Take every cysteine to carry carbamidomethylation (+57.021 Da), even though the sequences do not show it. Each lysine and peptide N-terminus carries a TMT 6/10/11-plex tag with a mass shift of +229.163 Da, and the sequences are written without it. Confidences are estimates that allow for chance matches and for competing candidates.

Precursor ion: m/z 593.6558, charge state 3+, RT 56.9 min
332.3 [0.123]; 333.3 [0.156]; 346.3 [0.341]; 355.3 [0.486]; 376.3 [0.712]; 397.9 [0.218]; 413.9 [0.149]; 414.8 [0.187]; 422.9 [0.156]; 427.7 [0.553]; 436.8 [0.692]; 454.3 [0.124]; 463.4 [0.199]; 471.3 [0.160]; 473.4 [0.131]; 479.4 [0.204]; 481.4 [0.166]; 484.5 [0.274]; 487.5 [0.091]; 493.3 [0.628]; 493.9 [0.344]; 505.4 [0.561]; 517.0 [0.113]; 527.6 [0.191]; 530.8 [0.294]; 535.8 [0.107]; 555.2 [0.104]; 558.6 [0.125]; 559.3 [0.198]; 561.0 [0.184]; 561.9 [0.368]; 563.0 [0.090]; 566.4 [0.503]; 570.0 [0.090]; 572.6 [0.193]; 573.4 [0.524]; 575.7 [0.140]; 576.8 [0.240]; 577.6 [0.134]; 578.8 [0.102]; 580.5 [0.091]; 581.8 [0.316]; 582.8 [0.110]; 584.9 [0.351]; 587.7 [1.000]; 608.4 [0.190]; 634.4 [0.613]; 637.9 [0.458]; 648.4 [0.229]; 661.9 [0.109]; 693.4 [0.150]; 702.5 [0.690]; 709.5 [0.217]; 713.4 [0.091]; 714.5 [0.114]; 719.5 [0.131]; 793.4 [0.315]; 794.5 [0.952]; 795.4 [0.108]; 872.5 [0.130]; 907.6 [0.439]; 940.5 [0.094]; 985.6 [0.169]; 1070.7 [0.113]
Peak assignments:
  376.3 y1 +K
  505.4 y2 +E
  634.4 y3 +E
  794.5 y4 +C
  397.9 y4^2
  907.6 y5 +L
  1070.7 y6 +Y
  535.8 y6^2
  471.3 b2 +LQ
  608.4 b3 +H
  709.5 b4 +T
  355.3 b4^2
  872.5 b5 +Y
  436.8 b5^2
  985.6 b6 +L
  493.3 b6^2
  573.4 b7^2 +C
  637.9 b8^2 +E
  702.5 b9^2 +E
  484.5 b6-H2O^2
  693.4 b9-H2O^2
  580.5 a3
  454.3 y5^2 or b2-NH3
  587.7 prec-H2O^3
  795.4 y4 iso1
Proposed peptide: LQHTYLCEEK
Estimated confidence: 99%
Next best: none close
Mods: only the fixed ones
Matched intensity: 56%
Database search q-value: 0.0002
Source protein: Mis18-binding protein 1 (MIS18BP1, Q6P0N0)
Protein positions: 158-167
Protein's organism: Homo sapiens
Neutral mass: 1777.946 Da
Order not shown by the fragments: L1-Q2

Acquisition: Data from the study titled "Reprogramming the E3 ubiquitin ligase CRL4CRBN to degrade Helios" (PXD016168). Species: Homo sapiens. Experimental condition: run type: fraction series; strain: Jurkat; material: cells; health: T-cell acute lymphoblastic leukemia cell line; time: 4 hours; tmt channels: vehicle (DMSO) x3, ALV1 1 µM, ALV2 1 µM; fraction: 20. Digestion: trypsin. Mass spectrometer Orbitrap Fusion Lumos, fragmentation CID. Low-resolution MS/MS; allow 0.5 m/z on fragment masses.